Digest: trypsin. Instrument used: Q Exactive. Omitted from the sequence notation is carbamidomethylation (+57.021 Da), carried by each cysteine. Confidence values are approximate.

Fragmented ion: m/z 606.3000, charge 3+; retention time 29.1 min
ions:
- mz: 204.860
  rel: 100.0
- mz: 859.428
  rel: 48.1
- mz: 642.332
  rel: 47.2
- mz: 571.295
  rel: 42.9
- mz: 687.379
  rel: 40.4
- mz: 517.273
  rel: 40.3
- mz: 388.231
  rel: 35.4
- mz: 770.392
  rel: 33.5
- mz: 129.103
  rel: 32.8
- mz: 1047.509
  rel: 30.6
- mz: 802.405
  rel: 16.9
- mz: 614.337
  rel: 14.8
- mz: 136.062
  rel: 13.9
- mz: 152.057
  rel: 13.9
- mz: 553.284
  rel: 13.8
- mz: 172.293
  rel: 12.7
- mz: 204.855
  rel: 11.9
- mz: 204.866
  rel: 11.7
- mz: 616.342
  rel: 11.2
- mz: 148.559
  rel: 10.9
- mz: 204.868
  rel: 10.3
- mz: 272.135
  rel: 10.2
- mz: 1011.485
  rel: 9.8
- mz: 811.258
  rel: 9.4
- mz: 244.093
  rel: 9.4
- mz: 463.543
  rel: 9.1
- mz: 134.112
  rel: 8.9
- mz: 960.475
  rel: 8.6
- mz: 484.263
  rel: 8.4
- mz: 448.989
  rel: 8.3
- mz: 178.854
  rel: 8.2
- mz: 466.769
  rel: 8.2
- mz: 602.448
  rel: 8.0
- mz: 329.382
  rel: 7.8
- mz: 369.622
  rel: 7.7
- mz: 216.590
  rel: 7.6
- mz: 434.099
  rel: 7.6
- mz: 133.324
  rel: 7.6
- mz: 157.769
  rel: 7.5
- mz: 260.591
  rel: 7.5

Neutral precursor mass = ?
1815.878 Da, which is the difference m/z − 1.00728 multiplied by 3.

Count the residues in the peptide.
The peptide has 18 residues.

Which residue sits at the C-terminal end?
Arginine, i.e. R.

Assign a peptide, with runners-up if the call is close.
RQAAGSAQSTGDAVEVNR
Est. probability: 99%

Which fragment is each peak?
244.093 → int(GDA)
272.135 → y2-NH3
388.231 → y3
484.263 → b5
517.273 → y4
553.284 → b6-H2O
571.295 → b6
614.337 → a7
616.342 → y5
642.332 → b7
687.379 → y6
770.392 → b8
802.405 → y7
859.428 → y8
960.475 → y9
1047.509 → y10

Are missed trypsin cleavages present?
missed=1; after R1.

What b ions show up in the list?
b5, b6, b7 and b8.

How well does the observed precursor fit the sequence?
Referenced to the computed m/z of 606.3014, the error is -2.3 ppm.

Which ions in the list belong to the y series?
y3, y4, y5, y6, y7, y8, y9 and y10.